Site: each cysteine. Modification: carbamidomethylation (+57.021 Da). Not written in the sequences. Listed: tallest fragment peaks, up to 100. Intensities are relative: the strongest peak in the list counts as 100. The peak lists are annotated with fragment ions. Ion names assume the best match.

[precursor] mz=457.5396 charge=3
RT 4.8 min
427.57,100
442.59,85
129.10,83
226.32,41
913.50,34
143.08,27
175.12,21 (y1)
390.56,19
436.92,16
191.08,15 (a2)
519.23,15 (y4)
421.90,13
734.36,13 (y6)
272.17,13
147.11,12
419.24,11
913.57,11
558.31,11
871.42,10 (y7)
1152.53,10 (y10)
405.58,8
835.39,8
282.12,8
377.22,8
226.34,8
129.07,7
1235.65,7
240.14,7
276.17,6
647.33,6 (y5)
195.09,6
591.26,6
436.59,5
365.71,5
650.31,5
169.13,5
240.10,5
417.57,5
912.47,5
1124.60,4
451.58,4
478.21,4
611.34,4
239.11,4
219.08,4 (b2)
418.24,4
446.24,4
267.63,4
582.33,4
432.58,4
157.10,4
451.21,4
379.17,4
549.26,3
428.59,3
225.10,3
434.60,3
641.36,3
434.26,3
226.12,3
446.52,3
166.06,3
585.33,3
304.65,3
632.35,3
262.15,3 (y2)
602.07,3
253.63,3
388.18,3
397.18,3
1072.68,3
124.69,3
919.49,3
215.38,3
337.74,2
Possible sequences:
1. SMSGHHSKPCSR (fairly high, 90%)
Mods: only the fixed ones
Molecular formula: C53H87N21O18S2
Explained intensity: 12%
Bond coverage: 7 of 11
Observed mass: 1369.597 Da

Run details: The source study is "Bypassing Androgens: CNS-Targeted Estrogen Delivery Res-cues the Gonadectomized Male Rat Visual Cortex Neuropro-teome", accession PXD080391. The sample material stems from Rattus norvegicus. Visual cortex homogenized in 8 M urea, reduced, alkylated, trypsin digested, C18 cleanup; nanoLC on PepMap Neo C18 with Orbitrap Exploris 480, positive mode, DDA (90 min gradient) and DIA (60 min, variable 8 m/z windows). The sample: strain: Brown Norway; material: visual cortex. Protein digestion was performed with trypsin. Instrument for these spectra: Orbitrap Exploris 480.